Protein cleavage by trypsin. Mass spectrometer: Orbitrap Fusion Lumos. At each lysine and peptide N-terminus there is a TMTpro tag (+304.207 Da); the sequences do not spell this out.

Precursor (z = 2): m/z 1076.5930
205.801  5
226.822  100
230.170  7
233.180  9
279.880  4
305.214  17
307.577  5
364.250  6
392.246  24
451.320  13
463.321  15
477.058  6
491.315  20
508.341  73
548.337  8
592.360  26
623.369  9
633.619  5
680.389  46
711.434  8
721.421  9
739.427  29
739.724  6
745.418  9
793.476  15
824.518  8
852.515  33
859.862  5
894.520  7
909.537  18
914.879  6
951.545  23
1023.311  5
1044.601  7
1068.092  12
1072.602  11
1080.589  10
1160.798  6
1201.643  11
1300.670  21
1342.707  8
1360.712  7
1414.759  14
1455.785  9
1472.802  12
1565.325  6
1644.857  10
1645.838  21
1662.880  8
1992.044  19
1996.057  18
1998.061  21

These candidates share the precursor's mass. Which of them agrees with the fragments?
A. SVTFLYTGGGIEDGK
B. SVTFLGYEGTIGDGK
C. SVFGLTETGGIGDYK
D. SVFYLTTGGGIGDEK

Choice B (SVTFLGYEGTIGDGK). Match counts for b and y ions: 10 for A, 19 for B, 4 for C and 3 for D.

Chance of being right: 0.99
Interpreted peaks:
m/z 508.341: y2
m/z 680.389: y4
m/z 852.515: b5
m/z 739.427: b4
m/z 592.360: b3
m/z 392.246: b1
m/z 951.545: y7
m/z 1300.670: y10
m/z 491.315: b2
m/z 909.537: b6
m/z 305.214: intact tag
m/z 463.321: a2
m/z 793.476: y5
m/z 451.320: y1
m/z 1472.802: b11
m/z 1201.643: b8
m/z 1072.602: b7
m/z 1644.857: b13
m/z 1080.589: y8
m/z 721.421: b4-H2O
m/z 623.369: y3
m/z 711.434: a4
m/z 824.518: a5
m/z 1044.601: a7
m/z 894.520: y6
m/z 364.250: a1